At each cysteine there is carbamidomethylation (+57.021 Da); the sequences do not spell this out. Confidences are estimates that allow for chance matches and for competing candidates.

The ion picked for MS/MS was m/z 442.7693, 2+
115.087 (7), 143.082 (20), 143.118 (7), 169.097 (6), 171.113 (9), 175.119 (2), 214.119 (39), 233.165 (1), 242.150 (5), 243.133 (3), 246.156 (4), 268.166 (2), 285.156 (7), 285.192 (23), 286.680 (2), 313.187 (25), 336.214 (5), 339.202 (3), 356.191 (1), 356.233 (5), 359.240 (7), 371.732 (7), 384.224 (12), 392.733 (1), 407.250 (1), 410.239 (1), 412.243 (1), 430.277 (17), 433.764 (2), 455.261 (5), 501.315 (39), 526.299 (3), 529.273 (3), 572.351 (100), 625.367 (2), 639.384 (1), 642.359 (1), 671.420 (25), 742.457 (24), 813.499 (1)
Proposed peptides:
- AAAVAAALAR, 99%
Chemical formula: C38H69N13O11
Theoretical neutral mass: 883.5240 Da
Precursor error: +0.1 ppm
Matched intensity: 91%
Backbone bonds with an ion: 9 of 9
Fragment annotation: {"175.12": "y1", "246.16": "y2", "359.24": "y3", "430.28": "y4", "501.32": "y5", "572.35": "y6", "286.68": "y6^2", "671.42": "y7", "336.21": "y7^2", "742.46": "y8", "371.73": "y8^2", "813.50": "y9", "407.25": "y9^2", "143.08": "b2", "214.12": "b3", "313.19": "b4", "384.22": "b5", "455.26": "b6", "526.30": "b7", "639.38": "b8", "115.09": "a2", "285.19": "a4", "433.76": "p-H2O^2", "143.12": "internal AV-CO", "171.11": "internal AV", "242.15": "internal AAV"}

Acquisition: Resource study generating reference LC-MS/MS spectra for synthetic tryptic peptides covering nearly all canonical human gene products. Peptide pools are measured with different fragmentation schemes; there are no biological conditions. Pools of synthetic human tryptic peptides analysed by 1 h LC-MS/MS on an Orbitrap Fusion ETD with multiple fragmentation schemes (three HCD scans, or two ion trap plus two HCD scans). Recorded for this sample: run type: standard. The spectra were recorded with HCD fragmentation. The sample consists of synthetic peptides.